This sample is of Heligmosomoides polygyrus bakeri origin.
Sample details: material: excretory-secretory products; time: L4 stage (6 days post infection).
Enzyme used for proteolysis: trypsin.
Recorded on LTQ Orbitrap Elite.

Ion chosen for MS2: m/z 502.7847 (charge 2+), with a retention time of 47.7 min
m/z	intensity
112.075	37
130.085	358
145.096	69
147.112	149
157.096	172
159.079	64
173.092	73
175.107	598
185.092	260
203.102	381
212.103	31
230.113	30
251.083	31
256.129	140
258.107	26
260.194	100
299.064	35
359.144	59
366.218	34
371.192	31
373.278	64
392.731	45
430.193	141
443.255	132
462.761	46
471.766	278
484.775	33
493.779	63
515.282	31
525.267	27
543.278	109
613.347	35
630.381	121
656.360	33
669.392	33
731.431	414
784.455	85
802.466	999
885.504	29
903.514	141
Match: TTATQEIIK [firm]
Mass error: -0.1 ppm | Share of listed intensity explained: 82% | Backbone bonds with an ion: 7 of 8 | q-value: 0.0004 | Protein match: Venom allergen/ancylostoma secreted protein-like 1 isoform 3 (G4XWW5) | Organism: Heligmosomoides polygyrus | Measured neutral mass: 1003.555 Da | Cleavage: one end was not made by the enzyme | Order not fixed by the main ion series: Q5-E6
Annotated peaks:
130.085,y1-NH3
145.096,internal TA-CO
147.112,y1
173.092,internal TA
175.107,a2
185.092,b2-H2O
203.102,b2
212.103,internal TQ-H2O
230.113,internal TQ
256.129,b3-H2O
258.107,internal QE
260.194,y2
366.218,y6(2+)
371.192,internal QEI
373.278,y3
392.731,y7-H2O(2+)
430.193,internal ATQE
443.255,y8-H2O(2+)
493.779,parent-H2O(2+)
630.381,y5
731.431,y6
784.455,y7-H2O
802.466,y7
885.504,y8-H2O
903.514,y8